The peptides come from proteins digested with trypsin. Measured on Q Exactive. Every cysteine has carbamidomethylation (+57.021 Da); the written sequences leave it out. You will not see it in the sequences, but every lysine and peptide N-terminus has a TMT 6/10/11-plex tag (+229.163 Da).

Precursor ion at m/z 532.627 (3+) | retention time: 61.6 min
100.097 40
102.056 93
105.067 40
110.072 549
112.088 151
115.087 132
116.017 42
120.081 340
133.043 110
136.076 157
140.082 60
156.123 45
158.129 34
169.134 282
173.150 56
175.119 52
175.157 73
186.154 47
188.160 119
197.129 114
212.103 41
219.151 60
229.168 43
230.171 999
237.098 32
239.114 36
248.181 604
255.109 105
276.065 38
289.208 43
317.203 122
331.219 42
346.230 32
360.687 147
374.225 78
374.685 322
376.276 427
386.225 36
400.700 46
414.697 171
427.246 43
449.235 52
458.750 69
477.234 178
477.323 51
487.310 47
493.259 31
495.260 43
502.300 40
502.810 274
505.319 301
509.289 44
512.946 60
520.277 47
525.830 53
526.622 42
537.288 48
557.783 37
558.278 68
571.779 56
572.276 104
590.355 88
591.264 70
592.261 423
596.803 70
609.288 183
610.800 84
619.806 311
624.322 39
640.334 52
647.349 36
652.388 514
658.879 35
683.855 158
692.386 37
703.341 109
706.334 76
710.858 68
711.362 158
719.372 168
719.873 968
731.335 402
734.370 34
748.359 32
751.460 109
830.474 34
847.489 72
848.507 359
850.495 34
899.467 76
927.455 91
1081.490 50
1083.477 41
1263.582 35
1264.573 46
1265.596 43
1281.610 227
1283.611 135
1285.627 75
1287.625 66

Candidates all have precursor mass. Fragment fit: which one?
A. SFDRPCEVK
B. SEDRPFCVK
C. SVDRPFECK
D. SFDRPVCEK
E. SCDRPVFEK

E

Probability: 0.99
Ion assignments: 376.276 -> y1; 505.319 -> y2; 652.388 -> y3; 751.460 -> y4; 848.507 -> y5; 502.810 -> y6^2+; 640.334 -> y8^2+; 317.203 -> b1; 477.234 -> b2; 592.261 -> b3; 748.359 -> b4; 374.685 -> b4^2+; 610.800 -> b8^2+; 487.310 -> y2-H2O; 731.335 -> b4-NH3; 414.697 -> b5-NH3^2+; 927.455 -> b6-NH3; 289.208 -> a1; 449.235 -> a2; 526.622 -> p-H2O^3+; 102.056 -> imm. E; 112.088 -> imm. R-NH3; 120.081 -> imm. F; 133.043 -> imm. C(cam); 230.171 -> intact tag